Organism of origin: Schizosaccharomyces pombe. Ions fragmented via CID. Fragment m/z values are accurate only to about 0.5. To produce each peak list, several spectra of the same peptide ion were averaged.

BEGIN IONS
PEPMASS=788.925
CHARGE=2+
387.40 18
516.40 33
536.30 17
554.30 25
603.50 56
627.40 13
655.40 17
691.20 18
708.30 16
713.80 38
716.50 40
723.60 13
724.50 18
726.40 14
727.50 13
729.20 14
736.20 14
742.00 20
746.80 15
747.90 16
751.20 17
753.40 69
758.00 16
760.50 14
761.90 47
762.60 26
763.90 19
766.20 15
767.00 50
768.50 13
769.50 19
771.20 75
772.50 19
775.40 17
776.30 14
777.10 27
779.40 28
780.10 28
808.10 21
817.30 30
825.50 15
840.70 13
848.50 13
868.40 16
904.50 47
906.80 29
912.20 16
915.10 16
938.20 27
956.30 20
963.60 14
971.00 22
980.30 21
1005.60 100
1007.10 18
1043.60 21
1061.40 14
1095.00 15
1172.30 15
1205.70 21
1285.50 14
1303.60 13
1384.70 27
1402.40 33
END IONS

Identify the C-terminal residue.
It is arginine (R).

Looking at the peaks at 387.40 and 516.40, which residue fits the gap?
Measured gap 129.00 versus residue mass 129.04: a match to glutamate (E).

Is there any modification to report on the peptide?
No, nothing to report.

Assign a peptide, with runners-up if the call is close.
ELESITSTLSELVR
Confidence: 99%

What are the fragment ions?
387.40: y3
516.40: y4
716.50: y6
904.50: y8
1005.60: y9
1205.70: y11
724.50: y13^2
760.50: b7
1303.60: b12
554.30: b5-H2O
655.40: b6-H2O
1043.60: b10-H2O
1384.70: b13-H2O
603.50: y5 or y11^2
780.10: prec-H2O^2

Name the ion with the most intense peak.
The ion y9 accounts for m/z 1005.60: the last 9 residues (TSTLSELVR), charge 1+.

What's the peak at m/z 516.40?
m/z 516.40 corresponds to y4, i.e. the last 4 residues (ELVR), charge 1+.